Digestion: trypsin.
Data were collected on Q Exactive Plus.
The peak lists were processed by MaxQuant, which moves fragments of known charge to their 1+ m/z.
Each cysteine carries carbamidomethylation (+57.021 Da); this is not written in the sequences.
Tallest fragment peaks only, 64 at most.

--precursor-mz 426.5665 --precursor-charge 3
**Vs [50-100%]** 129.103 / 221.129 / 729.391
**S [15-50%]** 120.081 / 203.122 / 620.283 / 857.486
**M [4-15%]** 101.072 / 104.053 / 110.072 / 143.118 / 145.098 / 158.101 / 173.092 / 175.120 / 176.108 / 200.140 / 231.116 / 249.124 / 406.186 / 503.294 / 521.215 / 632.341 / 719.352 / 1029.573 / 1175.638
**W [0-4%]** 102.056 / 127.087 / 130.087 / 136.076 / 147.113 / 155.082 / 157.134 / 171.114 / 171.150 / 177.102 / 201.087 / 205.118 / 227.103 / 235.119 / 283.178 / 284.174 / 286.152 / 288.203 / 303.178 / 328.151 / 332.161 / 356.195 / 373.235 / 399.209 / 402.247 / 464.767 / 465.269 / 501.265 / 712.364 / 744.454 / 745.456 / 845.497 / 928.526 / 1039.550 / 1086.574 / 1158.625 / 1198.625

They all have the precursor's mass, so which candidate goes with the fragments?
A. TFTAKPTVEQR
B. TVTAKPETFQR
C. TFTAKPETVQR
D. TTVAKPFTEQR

C, sequence TFTAKPETVQR.

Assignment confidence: very high
Ion assignments:
729.391: y6
221.129: a2
120.081: imm F
857.486: y7
1029.573: y9
175.120: y1
503.294: y4
200.140: int. AK
231.116: b2-H2O
101.072: imm Q
173.092: int. TA
249.124: b2
632.341: y5
145.098: int. TA-CO
303.178: y2
1158.625: y10-H2O
402.247: y3
155.082: int. TA-H2O
102.056: imm E
286.152: y2-NH3
332.161: b3-H2O
712.364: y6-NH3
464.767: y8^2
227.103: int. PE
328.151: int. PET
928.526: y8
356.195: y6-H2O^2